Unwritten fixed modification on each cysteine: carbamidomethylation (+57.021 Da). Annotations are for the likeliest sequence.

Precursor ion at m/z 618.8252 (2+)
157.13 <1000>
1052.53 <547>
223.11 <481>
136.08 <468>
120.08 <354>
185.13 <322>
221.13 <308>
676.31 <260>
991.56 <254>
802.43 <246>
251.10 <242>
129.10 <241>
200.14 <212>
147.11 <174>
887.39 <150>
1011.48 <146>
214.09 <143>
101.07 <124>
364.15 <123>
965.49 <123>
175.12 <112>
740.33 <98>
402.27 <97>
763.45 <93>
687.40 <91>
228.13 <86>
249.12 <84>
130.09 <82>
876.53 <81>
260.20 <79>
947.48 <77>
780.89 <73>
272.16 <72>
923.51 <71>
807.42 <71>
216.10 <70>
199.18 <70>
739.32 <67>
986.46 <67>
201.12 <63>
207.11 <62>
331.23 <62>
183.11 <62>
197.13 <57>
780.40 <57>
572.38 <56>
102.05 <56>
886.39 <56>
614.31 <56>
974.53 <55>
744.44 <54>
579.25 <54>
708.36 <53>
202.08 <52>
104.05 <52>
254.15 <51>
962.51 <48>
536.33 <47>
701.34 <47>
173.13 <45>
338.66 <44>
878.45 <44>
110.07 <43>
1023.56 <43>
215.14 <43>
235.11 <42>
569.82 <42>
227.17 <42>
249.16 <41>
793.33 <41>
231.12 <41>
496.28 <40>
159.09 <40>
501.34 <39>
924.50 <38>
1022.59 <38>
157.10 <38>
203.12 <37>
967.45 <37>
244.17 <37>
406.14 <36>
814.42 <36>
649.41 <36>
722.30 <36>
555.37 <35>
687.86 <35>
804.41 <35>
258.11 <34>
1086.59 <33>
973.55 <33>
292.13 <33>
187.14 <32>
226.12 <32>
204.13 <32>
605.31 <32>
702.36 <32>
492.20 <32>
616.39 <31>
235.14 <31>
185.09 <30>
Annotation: 147.11 y1+ | 260.20 y2+ | 331.23 y3+ | 402.27 y4+ | 501.34 y5+ | 572.38 y6+ | 687.40 y7+ | 802.43 y8+ | 965.49 y9+ | 1052.53 y10+ | 185.13 b2+ | 272.16 b3+ | 129.10 y1-H2O+ | 130.09 y1-NH3+ | 947.48 y9-H2O+ | 254.15 b3-H2O+ | 157.13 a2+ | 244.17 a3+ | 136.08 Y immonium
ID: AISYDDAVAALK
Confidence: 99%
Modified residues: none
Elemental formula: C55H89N13O19
Precursor error: -3.2 ppm
Share of listed intensity explained: 38%
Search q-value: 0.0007
Source protein: DUF4251 domain-containing protein (DWX27_19360, A0A415A0K7)
Residues: 53-64
Precursor neutral mass: 1235.636 Da
Termini: one end was not made by the enzyme
Order not shown by the fragments: A1-I2

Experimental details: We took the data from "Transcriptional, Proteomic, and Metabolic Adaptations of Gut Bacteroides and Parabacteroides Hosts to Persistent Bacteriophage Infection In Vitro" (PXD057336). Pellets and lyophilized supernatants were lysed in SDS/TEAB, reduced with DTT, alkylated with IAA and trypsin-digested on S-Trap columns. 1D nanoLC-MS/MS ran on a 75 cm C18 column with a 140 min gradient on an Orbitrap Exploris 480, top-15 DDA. Enzyme used for proteolysis: trypsin. Precursors were fragmented using HCD; instrument: Orbitrap Exploris 480.